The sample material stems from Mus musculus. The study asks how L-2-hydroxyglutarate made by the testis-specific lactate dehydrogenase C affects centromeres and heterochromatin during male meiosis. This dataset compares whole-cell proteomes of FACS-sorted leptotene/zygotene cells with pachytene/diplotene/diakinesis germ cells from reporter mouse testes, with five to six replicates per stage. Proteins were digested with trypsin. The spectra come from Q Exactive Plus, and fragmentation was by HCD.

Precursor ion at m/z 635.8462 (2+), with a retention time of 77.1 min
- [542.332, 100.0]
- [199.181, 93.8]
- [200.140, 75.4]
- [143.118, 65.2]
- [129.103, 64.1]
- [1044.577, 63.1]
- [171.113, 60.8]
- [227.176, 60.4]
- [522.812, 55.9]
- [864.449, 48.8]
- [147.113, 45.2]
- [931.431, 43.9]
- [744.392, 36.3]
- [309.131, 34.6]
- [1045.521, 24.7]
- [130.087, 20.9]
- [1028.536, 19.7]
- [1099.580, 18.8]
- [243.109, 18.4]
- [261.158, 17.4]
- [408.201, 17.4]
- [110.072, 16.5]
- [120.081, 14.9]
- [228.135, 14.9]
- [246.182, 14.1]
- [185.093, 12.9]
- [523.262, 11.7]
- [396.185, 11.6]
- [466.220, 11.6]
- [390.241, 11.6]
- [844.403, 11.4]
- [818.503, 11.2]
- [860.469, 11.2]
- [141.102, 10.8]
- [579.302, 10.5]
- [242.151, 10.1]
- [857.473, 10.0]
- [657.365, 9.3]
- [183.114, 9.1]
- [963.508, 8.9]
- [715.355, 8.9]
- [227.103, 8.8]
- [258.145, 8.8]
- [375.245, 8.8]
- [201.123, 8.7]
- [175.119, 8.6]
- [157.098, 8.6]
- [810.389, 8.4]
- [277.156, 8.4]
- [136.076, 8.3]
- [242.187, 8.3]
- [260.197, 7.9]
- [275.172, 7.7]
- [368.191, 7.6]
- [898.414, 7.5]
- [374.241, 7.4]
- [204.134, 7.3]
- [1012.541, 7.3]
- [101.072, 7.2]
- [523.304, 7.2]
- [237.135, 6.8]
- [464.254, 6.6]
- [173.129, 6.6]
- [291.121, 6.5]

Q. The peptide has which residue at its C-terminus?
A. K, lysine.

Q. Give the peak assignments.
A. 110.072 imm(H); 129.103 y1-H2O; 130.087 y1-NH3; 147.113 y1; 199.181 a2; 227.176 b2; 246.182 y2; 464.254 y4; 466.220 y8^2; 579.302 y10^2; 715.355 y6; 844.403 y7; 931.431 y8

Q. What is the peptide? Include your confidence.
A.
1. LLLSENHSMVK, 0.98

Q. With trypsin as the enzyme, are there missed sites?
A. No.

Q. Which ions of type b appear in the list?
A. b2.

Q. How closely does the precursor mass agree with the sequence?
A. Calc. m/z 635.8448, error +2.2 ppm.

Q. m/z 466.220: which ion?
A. m/z 466.220, ion y8^2, the last 8 residues (SENHSMVK), charge 2+.